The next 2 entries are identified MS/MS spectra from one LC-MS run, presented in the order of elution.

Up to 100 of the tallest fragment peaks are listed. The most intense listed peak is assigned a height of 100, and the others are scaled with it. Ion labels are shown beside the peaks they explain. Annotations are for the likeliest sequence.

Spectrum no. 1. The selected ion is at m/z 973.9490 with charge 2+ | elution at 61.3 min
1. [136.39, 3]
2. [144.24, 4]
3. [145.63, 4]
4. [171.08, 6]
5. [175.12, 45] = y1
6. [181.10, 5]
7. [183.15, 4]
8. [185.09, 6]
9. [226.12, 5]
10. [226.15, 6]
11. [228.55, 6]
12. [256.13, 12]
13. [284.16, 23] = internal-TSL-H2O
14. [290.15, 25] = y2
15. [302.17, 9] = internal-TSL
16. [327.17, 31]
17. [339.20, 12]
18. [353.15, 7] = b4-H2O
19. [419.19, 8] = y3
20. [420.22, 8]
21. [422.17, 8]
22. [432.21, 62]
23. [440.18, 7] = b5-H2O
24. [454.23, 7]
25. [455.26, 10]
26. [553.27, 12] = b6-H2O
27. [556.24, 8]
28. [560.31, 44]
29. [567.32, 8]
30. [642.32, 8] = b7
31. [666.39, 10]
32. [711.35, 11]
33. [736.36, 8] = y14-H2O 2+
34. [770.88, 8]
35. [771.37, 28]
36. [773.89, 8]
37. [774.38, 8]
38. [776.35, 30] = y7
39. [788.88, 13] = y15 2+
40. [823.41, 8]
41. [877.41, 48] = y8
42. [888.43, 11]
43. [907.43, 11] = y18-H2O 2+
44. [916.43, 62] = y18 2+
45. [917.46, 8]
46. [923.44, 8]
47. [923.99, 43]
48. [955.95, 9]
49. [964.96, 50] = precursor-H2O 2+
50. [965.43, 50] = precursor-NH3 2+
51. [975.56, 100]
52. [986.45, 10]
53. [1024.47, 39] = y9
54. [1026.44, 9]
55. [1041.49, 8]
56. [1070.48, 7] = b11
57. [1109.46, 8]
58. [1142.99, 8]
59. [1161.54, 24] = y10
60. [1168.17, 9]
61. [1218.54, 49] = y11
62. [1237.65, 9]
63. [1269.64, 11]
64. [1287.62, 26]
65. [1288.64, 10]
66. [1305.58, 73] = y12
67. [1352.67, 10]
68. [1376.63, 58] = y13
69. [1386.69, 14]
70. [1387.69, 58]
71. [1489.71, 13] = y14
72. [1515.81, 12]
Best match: N(+0.98)GPTSLASGHFTGSNVEDR (confidence 0.99)
PTMs: deamidation on N1

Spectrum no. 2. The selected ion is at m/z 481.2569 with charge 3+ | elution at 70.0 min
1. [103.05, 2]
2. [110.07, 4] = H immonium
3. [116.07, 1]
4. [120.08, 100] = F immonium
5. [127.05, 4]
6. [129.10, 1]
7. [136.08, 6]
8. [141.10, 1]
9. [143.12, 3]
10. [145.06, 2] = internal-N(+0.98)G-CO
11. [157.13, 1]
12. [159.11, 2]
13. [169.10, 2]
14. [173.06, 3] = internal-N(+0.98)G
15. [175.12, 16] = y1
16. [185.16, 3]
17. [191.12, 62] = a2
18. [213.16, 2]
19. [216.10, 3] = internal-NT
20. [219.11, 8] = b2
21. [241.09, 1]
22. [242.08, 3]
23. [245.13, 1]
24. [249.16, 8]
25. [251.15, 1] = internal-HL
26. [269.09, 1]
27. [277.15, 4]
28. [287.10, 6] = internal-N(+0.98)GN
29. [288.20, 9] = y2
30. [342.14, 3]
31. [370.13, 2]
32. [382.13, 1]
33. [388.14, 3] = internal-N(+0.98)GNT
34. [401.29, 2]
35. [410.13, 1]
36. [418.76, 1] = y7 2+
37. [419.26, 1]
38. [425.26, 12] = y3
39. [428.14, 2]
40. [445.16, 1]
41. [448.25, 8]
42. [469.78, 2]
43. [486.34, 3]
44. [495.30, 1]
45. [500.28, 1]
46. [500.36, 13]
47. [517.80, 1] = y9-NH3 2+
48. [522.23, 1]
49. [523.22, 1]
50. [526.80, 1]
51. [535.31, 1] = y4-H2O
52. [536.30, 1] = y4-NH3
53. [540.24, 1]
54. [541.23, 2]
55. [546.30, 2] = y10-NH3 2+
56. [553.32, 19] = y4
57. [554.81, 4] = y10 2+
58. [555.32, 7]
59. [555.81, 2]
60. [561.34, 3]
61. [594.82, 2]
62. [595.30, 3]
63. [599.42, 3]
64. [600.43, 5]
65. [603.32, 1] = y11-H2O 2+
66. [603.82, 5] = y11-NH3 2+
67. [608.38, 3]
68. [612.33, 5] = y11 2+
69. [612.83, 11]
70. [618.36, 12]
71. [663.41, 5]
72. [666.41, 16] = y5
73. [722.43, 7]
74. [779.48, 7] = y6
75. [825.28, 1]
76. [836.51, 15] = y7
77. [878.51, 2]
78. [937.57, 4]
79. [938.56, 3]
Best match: AFN(+0.98)GNTGLIQHLR (confidence 0.85); or AFNGN(+0.98)TGLIQHLR (confidence 0.10)
PTMs: deamidation on N3

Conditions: Species: Homo sapiens. Allele-specific transcription factor binding at colorectal cancer risk SNPs was mapped by DNA pulldown of nuclear extracts from colorectal cancer cell lines with reference or alternate allele oligonucleotides, followed by quantitative proteomics. The design compares the two alleles of each SNP, with rs1800734 studied in most depth across three cell lines. Experimental condition: strain: COLO320. Enzyme used for proteolysis: trypsin. These are HCD spectra.